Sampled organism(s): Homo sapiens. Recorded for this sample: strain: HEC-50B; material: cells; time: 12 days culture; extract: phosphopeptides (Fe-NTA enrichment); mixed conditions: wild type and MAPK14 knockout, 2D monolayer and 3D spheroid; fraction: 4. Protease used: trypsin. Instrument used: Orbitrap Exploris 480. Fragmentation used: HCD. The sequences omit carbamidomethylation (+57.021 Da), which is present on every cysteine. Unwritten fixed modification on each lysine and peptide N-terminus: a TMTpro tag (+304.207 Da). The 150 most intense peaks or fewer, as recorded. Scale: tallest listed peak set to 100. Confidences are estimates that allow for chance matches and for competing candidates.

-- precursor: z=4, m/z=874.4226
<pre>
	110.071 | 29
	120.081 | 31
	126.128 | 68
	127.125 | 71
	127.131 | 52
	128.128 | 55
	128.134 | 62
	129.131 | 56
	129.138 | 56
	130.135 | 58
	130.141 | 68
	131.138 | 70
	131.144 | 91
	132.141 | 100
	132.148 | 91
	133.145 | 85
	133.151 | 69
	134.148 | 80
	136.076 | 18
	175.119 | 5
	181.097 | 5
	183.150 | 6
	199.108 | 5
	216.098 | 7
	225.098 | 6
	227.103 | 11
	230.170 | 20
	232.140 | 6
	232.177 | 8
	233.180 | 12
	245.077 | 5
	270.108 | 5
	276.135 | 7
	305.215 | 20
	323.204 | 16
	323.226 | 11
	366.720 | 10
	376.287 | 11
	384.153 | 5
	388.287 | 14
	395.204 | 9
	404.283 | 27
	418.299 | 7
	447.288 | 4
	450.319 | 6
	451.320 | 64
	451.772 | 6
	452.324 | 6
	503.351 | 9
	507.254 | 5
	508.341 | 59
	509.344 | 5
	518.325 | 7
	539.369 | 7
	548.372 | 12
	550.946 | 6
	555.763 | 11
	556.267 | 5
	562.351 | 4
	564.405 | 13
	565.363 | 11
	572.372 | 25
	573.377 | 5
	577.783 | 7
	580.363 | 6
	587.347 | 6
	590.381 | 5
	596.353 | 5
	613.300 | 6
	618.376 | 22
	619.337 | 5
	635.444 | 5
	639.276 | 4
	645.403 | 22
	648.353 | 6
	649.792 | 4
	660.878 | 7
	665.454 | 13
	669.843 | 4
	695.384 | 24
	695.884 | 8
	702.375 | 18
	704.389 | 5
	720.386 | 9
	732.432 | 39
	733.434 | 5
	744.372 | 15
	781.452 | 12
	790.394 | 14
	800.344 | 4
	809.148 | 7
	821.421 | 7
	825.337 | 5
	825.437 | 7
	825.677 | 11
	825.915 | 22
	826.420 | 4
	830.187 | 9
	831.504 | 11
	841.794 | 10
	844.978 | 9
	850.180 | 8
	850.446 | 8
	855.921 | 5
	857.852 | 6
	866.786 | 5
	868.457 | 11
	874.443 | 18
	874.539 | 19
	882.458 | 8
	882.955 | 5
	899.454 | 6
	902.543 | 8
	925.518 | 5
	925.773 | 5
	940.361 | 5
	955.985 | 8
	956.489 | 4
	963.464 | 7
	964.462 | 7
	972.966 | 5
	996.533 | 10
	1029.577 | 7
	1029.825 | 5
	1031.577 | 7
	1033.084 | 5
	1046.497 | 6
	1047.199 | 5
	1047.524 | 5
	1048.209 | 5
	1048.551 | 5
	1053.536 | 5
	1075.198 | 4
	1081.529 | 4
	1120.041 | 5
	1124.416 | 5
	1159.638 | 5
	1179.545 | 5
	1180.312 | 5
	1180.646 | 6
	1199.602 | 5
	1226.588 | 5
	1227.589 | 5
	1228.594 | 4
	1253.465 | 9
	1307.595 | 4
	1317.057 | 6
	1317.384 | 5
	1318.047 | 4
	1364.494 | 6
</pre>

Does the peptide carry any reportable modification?
Yes (phosphorylation on S3 and phosphorylation on S8).

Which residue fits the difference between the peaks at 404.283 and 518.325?
The match is asparagine (N): gap 114.042, residue mass 114.043.

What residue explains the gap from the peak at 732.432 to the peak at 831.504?
Measured gap 99.072 versus residue mass 99.068: a match to valine (V).

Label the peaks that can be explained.
y1 (451.320), y2 (508.341), y3 (645.403), y3 2+ (323.204), y4 (732.432), y4 2+ (366.720), y5 (831.504), y6 (902.543), y6 2+ (451.772), y7 (1031.577), y8 (1159.638), y15 2+ (955.985), b1 (404.283), b2 (518.325), b3-H3PO4 (587.347), a1 (376.287), internal AVSH (395.204), immonium H (110.071), immonium F (120.081), whole tag (305.215), reporter ion (126.128), reporter ion (127.125), reporter ion (127.131), reporter ion (128.128), reporter ion (128.134), reporter ion (129.131), reporter ion (129.138), reporter ion (130.135), reporter ion (130.141), reporter ion (131.138), reporter ion (131.144), reporter ion (132.141), reporter ion (132.148), reporter ion (133.145), reporter ion (133.151), reporter ion (134.148), y1 13C (452.324), y2 13C (509.344), y4 13C (733.434), y15 2+ 13C (956.489)

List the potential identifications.
VNS(+79.97)NGKES(+79.97)PGSSEFFQEAVSHGK
Assignment confidence: 85%
Competing matches: VNSNGKES(+79.97)PGSS(+79.97)EFFQEAVSHGK, probability 5%; VNSNGKES(+79.97)PGS(+79.97)SEFFQEAVSHGK, probability 5%
Same sequence; the site is what is uncertain.

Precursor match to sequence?
The error is -3.6 ppm, given a calculated m/z of 874.4257.

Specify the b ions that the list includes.
b1 and b2.

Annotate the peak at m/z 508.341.
The signal at m/z 508.341 corresponds to y2, namely the last 2 residues (GK), charge 1+.

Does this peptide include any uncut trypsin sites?
The count is 1, after K6.